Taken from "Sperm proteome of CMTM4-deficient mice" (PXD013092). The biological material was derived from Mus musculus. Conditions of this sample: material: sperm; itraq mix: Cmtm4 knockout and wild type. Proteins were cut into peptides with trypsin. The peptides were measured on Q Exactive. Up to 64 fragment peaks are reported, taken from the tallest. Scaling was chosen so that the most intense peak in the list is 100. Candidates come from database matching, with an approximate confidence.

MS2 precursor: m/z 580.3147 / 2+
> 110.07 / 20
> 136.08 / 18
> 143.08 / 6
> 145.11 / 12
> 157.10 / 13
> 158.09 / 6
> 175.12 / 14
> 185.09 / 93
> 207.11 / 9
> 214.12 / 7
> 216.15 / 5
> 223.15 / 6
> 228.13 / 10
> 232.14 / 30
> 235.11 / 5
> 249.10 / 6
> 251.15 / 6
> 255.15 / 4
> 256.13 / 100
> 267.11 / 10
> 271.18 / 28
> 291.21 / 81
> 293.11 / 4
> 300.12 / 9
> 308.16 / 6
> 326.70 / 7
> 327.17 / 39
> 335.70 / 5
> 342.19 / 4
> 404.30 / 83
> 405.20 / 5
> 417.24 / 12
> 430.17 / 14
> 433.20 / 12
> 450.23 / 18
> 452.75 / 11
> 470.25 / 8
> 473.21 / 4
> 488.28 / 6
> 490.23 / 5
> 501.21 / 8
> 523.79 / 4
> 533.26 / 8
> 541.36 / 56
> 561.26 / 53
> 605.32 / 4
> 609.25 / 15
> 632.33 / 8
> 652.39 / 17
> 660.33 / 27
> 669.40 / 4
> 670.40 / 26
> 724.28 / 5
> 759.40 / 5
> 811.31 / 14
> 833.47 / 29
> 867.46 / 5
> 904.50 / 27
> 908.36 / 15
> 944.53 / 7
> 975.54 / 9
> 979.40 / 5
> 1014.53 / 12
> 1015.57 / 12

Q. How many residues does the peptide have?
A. A total of 9 residues.

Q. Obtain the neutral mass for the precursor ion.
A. Computed: 1158.615 Da. Method: (m/z − 1.00728) × 2.

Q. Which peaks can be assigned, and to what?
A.
ion	m/z
b3	256.13
b2	185.09
y2	404.30
y1	291.21
y3	541.36
b4	327.17
y5	833.47
y6	904.50
y4	670.40
immonium H	110.07
immonium Y	136.08
y4-H2O	652.39
int. YEH	430.17
a2	157.10
cleaved tag	145.11
y5++	417.24
y6++	452.75
a3	228.13
int. EH	267.11
y7	975.54
int. AY-CO	207.11
int. AYEH	501.21
int. AAA	214.12
y4-H2O++	326.70
int. EH-H2O	249.10
y7++	488.28
int. HL	251.15
int. AA	143.08
int. HL-CO	223.15
y4++	335.70
int. AY	235.11
b5	490.23
int. YE	293.11
y8++	523.79

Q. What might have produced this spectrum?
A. (+42.01)-AAAAYEHLK(+144.10) (confidence 99%)

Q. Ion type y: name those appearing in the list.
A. y1, y2, y3, y4, y5, y6, y7 and y8.